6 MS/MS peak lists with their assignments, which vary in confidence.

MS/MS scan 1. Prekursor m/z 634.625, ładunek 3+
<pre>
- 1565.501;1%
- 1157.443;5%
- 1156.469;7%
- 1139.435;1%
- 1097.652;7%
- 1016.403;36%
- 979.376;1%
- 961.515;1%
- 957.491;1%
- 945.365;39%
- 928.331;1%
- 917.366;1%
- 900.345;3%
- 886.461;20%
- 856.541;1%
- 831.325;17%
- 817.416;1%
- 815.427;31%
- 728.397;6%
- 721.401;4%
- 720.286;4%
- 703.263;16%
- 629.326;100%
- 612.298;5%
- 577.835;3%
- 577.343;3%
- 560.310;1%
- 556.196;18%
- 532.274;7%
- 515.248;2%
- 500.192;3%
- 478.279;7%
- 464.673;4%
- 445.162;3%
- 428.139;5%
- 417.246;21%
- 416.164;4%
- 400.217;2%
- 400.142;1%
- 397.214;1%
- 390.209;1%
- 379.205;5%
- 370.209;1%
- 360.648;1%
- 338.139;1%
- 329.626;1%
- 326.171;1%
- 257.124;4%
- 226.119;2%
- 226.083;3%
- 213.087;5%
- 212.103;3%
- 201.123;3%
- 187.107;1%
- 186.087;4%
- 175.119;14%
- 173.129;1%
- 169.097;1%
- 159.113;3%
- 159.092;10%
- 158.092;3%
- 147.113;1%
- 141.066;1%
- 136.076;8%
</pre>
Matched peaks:
| m/z | ion |
|---|---|
| 175.12 | y1+ |
| 417.25 | y3+ |
| 532.27 | y4+ |
| 629.33 | y5+ |
| 728.40 | y6+ |
| 815.43 | y7+ |
| 886.46 | y8+ |
| 957.49 | y9+ |
| 428.14 | b3+ |
| 556.20 | b4+ |
| 703.26 | b5+ |
| 831.33 | b6+ |
| 416.16 | b6++ |
| 945.37 | b7+ |
| 1016.40 | b8+ |
| 158.09 | y1-NH3+ |
| 400.22 | y3-NH3+ |
| 515.25 | y4-NH3+ |
| 612.30 | y5-NH3+ |
| 928.33 | b7-NH3+ |
| 464.67 | b7-NH3++ |
| 500.19 | b8-NH3++ |
| 1156.47 | b10-H2O+ |
| 1157.44 | b10-NH3+ |
| 400.14 | a3+ |
| 917.37 | a7+ |
| 159.11 | internal SV-CO |
| 169.10 | internal SV-H2O |
| 186.09 | internal NA |
| 187.11 | internal SV |
| 213.09 | internal PD |
| 257.12 | internal NAA |
| 326.17 | internal PDL |
Rank 1: C[Pyro-carbamidomethyl]FHQFQNAASVPDLER (confidence 70%)
Precursor neutral mass: 1900.853 Da

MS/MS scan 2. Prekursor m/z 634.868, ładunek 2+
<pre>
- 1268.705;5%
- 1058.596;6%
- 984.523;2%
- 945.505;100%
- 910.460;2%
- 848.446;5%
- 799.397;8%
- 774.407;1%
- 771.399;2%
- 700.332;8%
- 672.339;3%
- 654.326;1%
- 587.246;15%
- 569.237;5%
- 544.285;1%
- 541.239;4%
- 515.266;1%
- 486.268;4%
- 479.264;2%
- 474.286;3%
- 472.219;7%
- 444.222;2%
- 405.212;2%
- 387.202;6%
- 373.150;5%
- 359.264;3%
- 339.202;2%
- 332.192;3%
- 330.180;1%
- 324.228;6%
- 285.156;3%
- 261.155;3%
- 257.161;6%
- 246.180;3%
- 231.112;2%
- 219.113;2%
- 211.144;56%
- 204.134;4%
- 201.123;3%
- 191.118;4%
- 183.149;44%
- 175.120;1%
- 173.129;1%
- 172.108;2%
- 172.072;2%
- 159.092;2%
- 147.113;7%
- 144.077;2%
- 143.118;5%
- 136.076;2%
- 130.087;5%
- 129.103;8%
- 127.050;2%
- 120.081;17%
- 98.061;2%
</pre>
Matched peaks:
| m/z | ion |
|---|---|
| 147.11 | y1+ |
| 246.18 | y2+ |
| 359.26 | y3+ |
| 474.29 | y4+ |
| 848.45 | y7+ |
| 945.51 | y8+ |
| 1058.60 | y9+ |
| 211.14 | b2+ |
| 324.23 | b3+ |
| 910.46 | b8+ |
| 129.10 | y1-H2O+ |
| 130.09 | y1-NH3+ |
| 774.41 | y6-NH3+ |
| 183.15 | a2+ |
| 373.15 | internal PGW[Dioxidation] |
| 472.22 | internal PGW[Dioxidation]V |
| 587.25 | internal PGW[Dioxidation]VD |
| 700.33 | internal PGW[Dioxidation]VDI |
| 159.09 | immonium W |
Rank 1: LPIPGW[Dioxidation]VDIVK (confidence 85%)
Calculated mass: 1267.7176 Da; Cleavages seen: 7 of 10; Protein's organism: Verticillium dahliae; Precursor neutral mass: 1267.721 Da; Order not shown by the fragments: L1-P2, G5-V7

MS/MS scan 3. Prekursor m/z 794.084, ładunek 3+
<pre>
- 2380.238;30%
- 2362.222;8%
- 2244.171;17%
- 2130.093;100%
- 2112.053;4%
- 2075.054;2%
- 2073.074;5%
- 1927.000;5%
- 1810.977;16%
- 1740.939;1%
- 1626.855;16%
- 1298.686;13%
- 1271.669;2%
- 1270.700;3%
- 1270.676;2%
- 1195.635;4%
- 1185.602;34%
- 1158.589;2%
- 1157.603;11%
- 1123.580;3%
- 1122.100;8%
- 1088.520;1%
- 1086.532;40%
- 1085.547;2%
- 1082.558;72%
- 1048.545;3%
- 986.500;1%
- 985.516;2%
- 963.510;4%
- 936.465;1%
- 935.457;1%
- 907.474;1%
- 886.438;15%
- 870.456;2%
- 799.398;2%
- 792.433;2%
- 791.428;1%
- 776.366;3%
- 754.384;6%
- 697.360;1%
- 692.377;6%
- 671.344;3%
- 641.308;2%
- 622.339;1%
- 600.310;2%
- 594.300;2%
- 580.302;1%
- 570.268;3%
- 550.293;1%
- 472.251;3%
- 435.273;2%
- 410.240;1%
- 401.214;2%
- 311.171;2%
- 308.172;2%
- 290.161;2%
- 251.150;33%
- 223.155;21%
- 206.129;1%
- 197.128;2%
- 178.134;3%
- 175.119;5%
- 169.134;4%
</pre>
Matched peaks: no assignments
Rank 1: unidentified
Precursor neutral mass: 2379.230 Da

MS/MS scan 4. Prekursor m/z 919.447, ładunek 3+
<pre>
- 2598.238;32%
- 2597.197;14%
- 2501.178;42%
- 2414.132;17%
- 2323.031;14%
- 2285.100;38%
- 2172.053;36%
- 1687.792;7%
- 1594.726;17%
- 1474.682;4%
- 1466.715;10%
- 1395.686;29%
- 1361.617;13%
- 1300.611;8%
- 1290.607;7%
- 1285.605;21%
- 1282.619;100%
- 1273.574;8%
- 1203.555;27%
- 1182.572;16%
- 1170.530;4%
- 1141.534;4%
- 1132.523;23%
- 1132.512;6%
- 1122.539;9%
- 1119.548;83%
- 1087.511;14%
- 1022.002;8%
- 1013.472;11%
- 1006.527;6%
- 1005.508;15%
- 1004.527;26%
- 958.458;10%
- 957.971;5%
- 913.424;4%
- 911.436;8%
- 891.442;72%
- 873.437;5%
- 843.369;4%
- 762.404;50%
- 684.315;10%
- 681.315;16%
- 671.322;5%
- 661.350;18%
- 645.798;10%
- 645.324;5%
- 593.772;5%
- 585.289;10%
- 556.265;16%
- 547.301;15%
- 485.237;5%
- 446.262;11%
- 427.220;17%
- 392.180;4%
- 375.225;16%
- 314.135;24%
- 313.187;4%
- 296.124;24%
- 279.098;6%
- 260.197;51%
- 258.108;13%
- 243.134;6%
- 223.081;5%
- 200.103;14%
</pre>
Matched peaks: no assignments
Rank 1: no confident match
Precursor neutral mass: 2755.319 Da

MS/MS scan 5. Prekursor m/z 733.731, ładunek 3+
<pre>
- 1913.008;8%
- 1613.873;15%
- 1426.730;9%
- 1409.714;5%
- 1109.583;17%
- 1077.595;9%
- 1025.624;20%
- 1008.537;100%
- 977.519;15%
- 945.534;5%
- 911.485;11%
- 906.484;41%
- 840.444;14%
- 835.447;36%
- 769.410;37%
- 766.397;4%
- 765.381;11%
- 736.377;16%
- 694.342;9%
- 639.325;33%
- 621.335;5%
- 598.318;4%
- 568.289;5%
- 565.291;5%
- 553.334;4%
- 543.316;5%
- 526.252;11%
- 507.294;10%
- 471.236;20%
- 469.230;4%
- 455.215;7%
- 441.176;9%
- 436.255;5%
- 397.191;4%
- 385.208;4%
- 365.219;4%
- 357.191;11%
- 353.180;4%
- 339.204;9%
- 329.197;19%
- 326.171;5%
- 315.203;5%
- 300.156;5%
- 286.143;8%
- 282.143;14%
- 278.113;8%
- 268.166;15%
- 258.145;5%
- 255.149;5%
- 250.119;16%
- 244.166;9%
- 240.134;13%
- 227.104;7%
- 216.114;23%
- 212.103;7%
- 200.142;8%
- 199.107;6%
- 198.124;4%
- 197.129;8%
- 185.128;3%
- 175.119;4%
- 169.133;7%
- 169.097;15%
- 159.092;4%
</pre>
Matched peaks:
| m/z | ion |
|---|---|
| 244.17 | y2+ |
| 315.20 | y3+ |
| 543.32 | y5+ |
| 769.41 | y7+ |
| 385.21 | y7++ |
| 840.44 | y8+ |
| 911.49 | y9+ |
| 1008.54 | y10+ |
| 1109.58 | y11+ |
| 357.19 | b2+ |
| 471.24 | b3+ |
| 568.29 | b4+ |
| 639.33 | b5+ |
| 736.38 | b6+ |
| 835.45 | b7+ |
| 906.48 | b8+ |
| 977.52 | b9+ |
| 216.11 | a1+ |
| 329.20 | a2+ |
| 169.10 | internal PA |
| 169.13 | internal PV-CO |
| 185.13 | internal AL |
| 197.13 | internal PV |
| 199.11 | internal TP |
| 212.10 | internal NP |
| 227.10 | internal PE |
| 240.13 | internal PAA |
| 268.17 | internal APV |
| 282.14 | internal VEA-H2O |
| 300.16 | internal VEA |
| 326.17 | internal PEV |
| 339.20 | internal APVA |
| 365.22 | internal PAPV |
| 436.26 | internal PAPVA |
| 455.22 | internal PEVE |
| 507.29 | internal PAPVAA |
| 526.25 | internal PEVEA |
| 553.33 | internal PVAALT |
| 159.09 | immonium W |
Rank 1: [Carbamidomethyl]-WLNPAPVAALTPAAPEVEAPK (confidence 75%)
Precursor neutral mass: 2198.171 Da

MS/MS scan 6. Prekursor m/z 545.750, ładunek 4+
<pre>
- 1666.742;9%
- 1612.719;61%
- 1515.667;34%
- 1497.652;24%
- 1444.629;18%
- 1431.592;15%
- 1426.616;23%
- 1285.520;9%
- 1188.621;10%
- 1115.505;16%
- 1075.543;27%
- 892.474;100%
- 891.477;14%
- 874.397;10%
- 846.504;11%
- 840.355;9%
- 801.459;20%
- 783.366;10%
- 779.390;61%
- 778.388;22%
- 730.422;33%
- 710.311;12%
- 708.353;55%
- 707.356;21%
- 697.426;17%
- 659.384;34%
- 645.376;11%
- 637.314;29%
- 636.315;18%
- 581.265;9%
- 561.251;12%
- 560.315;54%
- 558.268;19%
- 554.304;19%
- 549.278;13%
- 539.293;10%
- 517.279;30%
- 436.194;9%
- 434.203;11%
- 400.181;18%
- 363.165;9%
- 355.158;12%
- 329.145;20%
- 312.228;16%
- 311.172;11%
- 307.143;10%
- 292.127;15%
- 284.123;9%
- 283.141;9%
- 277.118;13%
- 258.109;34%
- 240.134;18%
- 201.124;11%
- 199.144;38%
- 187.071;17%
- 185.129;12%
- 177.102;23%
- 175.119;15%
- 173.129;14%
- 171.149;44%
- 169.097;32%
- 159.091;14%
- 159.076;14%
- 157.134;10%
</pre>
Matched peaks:
| m/z | ion |
|---|---|
| 1115.51 | y11+ |
| 1444.63 | y14+ |
| 1515.67 | y15+ |
| 1612.72 | y16+ |
| 187.07 | b2+ |
| 258.11 | b3+ |
| 329.15 | b4+ |
| 400.18 | b5+ |
| 169.10 | y2-H2O+ |
| 240.13 | y3-H2O+ |
| 1426.62 | y14-H2O+ |
| 1497.65 | y15-H2O+ |
| 1666.74 | y17-NH3+ |
| 637.31 | b14-NH3++ |
| 159.08 | a2+ |
| 311.17 | internal AAAP |
Rank 1: ADAAAPAPAAEEPKAEEPAPAAP + a calcium ion in place of two protons (+37.947 Da) (site open) (confidence 40%)
Precursor neutral mass: 2178.971 Da

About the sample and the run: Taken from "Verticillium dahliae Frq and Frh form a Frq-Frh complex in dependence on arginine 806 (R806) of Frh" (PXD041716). The sample analysed here came from Verticillium dahliae JR2. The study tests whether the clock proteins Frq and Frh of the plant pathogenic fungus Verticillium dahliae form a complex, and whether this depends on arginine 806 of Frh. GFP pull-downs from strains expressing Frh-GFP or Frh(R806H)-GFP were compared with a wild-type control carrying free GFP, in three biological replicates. Proteolysis was carried out with trypsin. MS used: Q Exactive HF. Fragment m/z values are singly charged equivalents where a charge could be assigned, and as recorded otherwise.